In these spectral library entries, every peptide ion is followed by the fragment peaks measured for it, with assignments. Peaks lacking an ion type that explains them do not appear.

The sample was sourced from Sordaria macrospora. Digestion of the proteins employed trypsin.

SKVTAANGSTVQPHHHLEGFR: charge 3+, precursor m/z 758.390
[173.09,2] "internal TA"
[173.13,2] "internal VT-CO"
[175.12,9] "y1"
[183.11,2] "internal VT-H2O"
[198.12,9] "b2-H2O"
[199.11,1] "b2-NH3"
[201.12,2] "internal VT"
[207.12,1] "internal PH-CO"
[216.13,55] "b2"
[228.14,3] "internal VQ"
[235.12,4] "internal PH"
[244.13,2] "internal TAA"
[287.21,3] "a3"
[297.19,25] "b3-H2O"
[315.20,35] "b3"
[379.21,20] "y3"
[416.25,8] "b4"
[469.28,3] "b5-H2O"
[487.29,9] "b5"
[508.25,5] "y4"
[558.32,7] "b6"
[620.80,3] "y10-NH3²⁺"
[621.34,18] "y5"
[858.42,3] "y15²⁺"
[893.94,6] "y16²⁺"
[895.46,33] "y7"
[929.46,7] "y17²⁺"
[1032.51,11] "y8"
[1112.53,3] "y9-NH3"
[1129.56,100] "y9"
[1240.61,2] "y10-NH3"
[1257.62,16] "y10"
[1601.79,14] "y14"
[1958.96,86] "y18"
Estimated probability: 99%

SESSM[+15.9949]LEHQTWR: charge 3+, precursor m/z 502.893
[110.07,9] "immonium H"
[147.08,3] "internal SS-CO"
[158.09,2] "y1-NH3"
[175.07,4] "internal SS"
[175.12,17] "y1"
[189.09,100] "a2"
[199.07,5] "b2-H2O"
[217.08,49] "b2"
[235.07,4] "internal SM[+15.9949]"
[243.13,1] "internal LE"
[266.12,2] "internal HQ"
[267.11,3] "internal EH"
[286.10,1] "b3-H2O"
[304.11,3] "b3"
[322.11,10] "internal SSM[+15.9949]"
[344.17,2] "y2-NH3"
[348.16,1] "internal SM[+15.9949]L"
[361.20,10] "y2"
[364.18,16] "y5²⁺"
[380.19,1] "internal LEH"
[390.17,1] "internal M[+15.9949]LE"
[428.70,5] "y6²⁺"
[435.19,3] "internal SSM[+15.9949]L"
[462.25,24] "y3"
[476.74,1] "y7-NH3²⁺"
[485.25,13] "y7²⁺"
[572.29,4] "y4-H2O"
[573.28,4] "y4-NH3"
[590.30,47] "y4"
[593.27,2] "y9-H2O²⁺"
[637.29,1] "y10-NH3²⁺"
[727.36,78] "y5"
[838.39,14] "y6-H2O"
[856.40,58] "y6"
[952.46,1] "y7-NH3"
[969.49,38] "y7"
[1139.56,24] "y9-CH4SO"
[1203.55,24] "y9"
[1226.59,94] "y10-CH4SO"
[1272.58,16] "y10-H2O"
[1290.58,73] "y10"
Estimated probability: 99%

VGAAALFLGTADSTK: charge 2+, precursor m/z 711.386
[120.08,4] "immonium F"
[129.10,3] "a2"
[130.09,1] "y1-NH3"
[143.08,4] "internal AA"
[147.11,3] "y1"
[157.10,20] "b2"
[157.13,1] "internal AL-CO"
[159.08,1] "internal GT"
[171.11,1] "internal LG"
[185.13,1] "internal AL"
[200.10,13] "internal GAA"
[214.12,5] "internal AAA"
[228.13,31] "b3"
[233.16,4] "internal LF-CO"
[248.16,5] "y2"
[256.17,5] "internal AAL"
[261.16,3] "internal LF"
[271.14,34] "internal GAAA"
[271.18,11] "a4"
[299.17,13] "b4"
[317.18,2] "y3-H2O"
[318.18,1] "internal FLG"
[332.20,3] "internal ALF"
[335.19,15] "y3"
[342.21,14] "a5"
[345.14,2] "internal GTAD"
[370.21,19] "b5"
[403.23,2] "internal AALF"
[450.22,13] "y4"
[455.30,11] "a6"
[465.28,1] "b6-H2O"
[483.29,8] "b6"
[521.26,11] "y5"
[602.36,3] "a7"
[622.31,13] "y6"
[630.36,5] "b7"
[661.32,7] "y7-H2O"
[679.32,69] "y7"
[774.40,4] "y8-H2O"
[792.41,62] "y8"
[921.46,7] "y9-H2O"
[939.48,100] "y9"
[1034.55,4] "y10-H2O"
[1052.56,61] "y10"
[1123.60,36] "y11"
[1194.63,12] "y12"
Estimated probability: 99%

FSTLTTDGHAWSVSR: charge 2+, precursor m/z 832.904
[120.08,14] "immonium F"
[175.12,6] "y1"
[187.14,6] "internal TL-CO"
[197.13,1] "internal TL-H2O"
[207.11,5] "a2"
[215.14,7] "internal TL"
[217.10,10] "b2-H2O"
[235.11,5] "b2"
[245.12,2] "y2-NH3"
[262.15,8] "y2"
[274.12,2] "internal WS"
[298.18,4] "internal TLT-H2O"
[316.19,1] "internal TLT"
[318.14,49] "b3-H2O"
[336.15,10] "b3"
[361.22,3] "y3"
[421.24,4] "a4"
[431.22,6] "b4-H2O"
[448.25,19] "y4"
[449.24,2] "b4"
[450.23,2] "y8²⁺"
[558.26,2] "y10²⁺"
[599.79,2] "y11-H2O²⁺"
[608.79,17] "y11²⁺"
[634.33,23] "y5"
[656.33,2] "y12-H2O²⁺"
[665.33,11] "y12²⁺"
[705.37,29] "y6"
[706.85,7] "y13-H2O²⁺"
[715.85,16] "y13²⁺"
[759.36,12] "y14²⁺"
[823.91,9] "parent-H2O²⁺"
[842.42,19] "y7"
[899.45,63] "y8"
[932.44,6] "a9"
[960.43,5] "b9"
[1014.48,43] "y9"
[1097.52,2] "y10-H2O"
[1115.52,69] "y10"
[1198.55,7] "y11-H2O"
[1216.57,100] "y11"
[1311.65,2] "y12-H2O"
[1329.65,17] "y12"
[1430.70,10] "y13"
Estimated probability: 99%

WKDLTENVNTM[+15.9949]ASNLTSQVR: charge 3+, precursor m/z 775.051
[175.12,15] "y1"
[186.12,4] "internal NV-CO"
[198.09,2] "internal NT-H2O"
[201.12,3] "internal DL-CO"
[202.08,3] "internal SN"
[214.12,6] "internal NV"
[216.10,5] "internal NT"
[219.08,3] "internal M[+15.9949]A"
[229.12,2] "internal DL"
[231.10,3] "internal TE"
[244.09,3] "internal EN"
[249.09,7] "internal TM[+15.9949]"
[274.19,9] "y2"
[298.15,23] "b2-NH3"
[315.18,8] "b2"
[320.13,2] "internal TM[+15.9949]A"
[363.13,3] "internal NTM[+15.9949]"
[402.25,9] "y3"
[416.22,2] "internal SNLT"
[430.21,8] "b3"
[444.21,4] "b7²⁺"
[489.28,32] "y4"
[515.29,2] "a4"
[543.29,5] "b4"
[590.33,90] "y5"
[592.29,2] "b10-H2O²⁺"
[592.79,4] "b10-NH3²⁺"
[601.29,2] "b10²⁺"
[612.30,3] "y11²⁺"
[627.31,3] "b5-NH3"
[644.34,2] "b5"
[660.82,2] "y12-NH3²⁺"
[701.33,2] "b12-H2O²⁺"
[703.41,44] "y6"
[756.36,2] "b6-NH3"
[773.38,8] "b6"
[800.42,13] "y7-NH3"
[817.45,64] "y7"
[869.42,2] "b7-H2O"
[870.41,3] "b7-NH3"
[886.46,5] "y8-H2O"
[904.48,100] "y8"
[957.50,4] "y9-H2O"
[958.50,16] "y9-NH3"
[968.48,2] "b8-H2O"
[969.48,7] "b8-NH3"
[975.52,86] "y9"
[986.50,25] "b8"
[1058.56,10] "y10-CH4SO"
[1083.50,3] "b9-NH3"
[1100.55,10] "b9"
[1105.52,4] "y10-NH3"
[1122.56,12] "y10"
[1183.57,3] "b10-H2O"
[1201.57,4] "b10"
[1223.59,11] "y11"
[1273.64,7] "y12-CH4SO"
[1320.62,7] "y12-NH3"
Estimated probability: 99%

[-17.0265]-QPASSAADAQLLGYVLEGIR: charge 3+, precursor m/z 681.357
[159.08,3] "internal AS"
[175.12,7] "y1"
[181.10,3] "a2"
[200.10,2] "internal AQ"
[209.09,7] "b2"
[221.09,1] "internal GY"
[252.13,10] "a3"
[258.11,2] "internal AAD"
[313.19,1] "internal AQL"
[339.17,3] "a4"
[345.14,1] "internal SAAD"
[345.22,15] "y3"
[349.15,3] "b4-H2O"
[367.16,13] "b4"
[428.22,1] "internal DAQL"
[436.18,7] "b5-H2O"
[474.27,12] "y4"
[507.22,13] "b6-H2O"
[525.23,4] "b6"
[578.25,2] "b7-H2O"
[587.35,24] "y5"
[596.27,11] "b7"
[686.42,20] "y6"
[693.28,5] "b8-H2O"
[711.30,8] "b8"
[764.33,1] "b9-H2O"
[782.33,7] "b9"
[849.48,22] "y7"
[892.38,1] "b10-H2O"
[906.50,100] "y8"
[910.39,2] "b10"
[1019.59,31] "y9"
[1023.48,11] "b11"
[1132.67,13] "y10"
[1260.72,1] "y11"
Estimated probability: 99%